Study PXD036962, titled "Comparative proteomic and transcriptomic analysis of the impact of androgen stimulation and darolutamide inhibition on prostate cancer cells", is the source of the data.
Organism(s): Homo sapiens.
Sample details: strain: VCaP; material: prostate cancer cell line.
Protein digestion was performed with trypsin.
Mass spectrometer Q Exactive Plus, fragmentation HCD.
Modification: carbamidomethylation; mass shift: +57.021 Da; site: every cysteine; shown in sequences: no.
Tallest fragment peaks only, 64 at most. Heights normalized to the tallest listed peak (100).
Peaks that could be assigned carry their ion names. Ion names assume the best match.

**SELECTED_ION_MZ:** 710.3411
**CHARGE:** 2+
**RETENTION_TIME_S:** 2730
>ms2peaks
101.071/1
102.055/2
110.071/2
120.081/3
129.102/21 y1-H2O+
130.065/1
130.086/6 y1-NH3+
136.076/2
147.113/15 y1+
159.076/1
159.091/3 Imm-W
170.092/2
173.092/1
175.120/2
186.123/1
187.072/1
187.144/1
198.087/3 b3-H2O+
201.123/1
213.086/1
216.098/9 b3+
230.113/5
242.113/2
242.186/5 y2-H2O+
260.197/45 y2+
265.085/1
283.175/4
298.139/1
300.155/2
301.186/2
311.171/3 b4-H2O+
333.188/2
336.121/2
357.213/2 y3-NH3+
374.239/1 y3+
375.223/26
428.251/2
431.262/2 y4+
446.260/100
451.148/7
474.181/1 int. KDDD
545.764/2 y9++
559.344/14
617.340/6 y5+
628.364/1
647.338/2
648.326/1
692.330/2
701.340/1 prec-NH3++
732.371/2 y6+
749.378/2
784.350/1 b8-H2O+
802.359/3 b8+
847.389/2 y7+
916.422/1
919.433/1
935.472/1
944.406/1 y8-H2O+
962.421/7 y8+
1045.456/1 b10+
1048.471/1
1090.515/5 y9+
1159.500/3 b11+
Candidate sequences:
  GGTLKDDDWGNIK via the M+1 peak (prob. 0.75)
  something unlisted (prob. 0.25)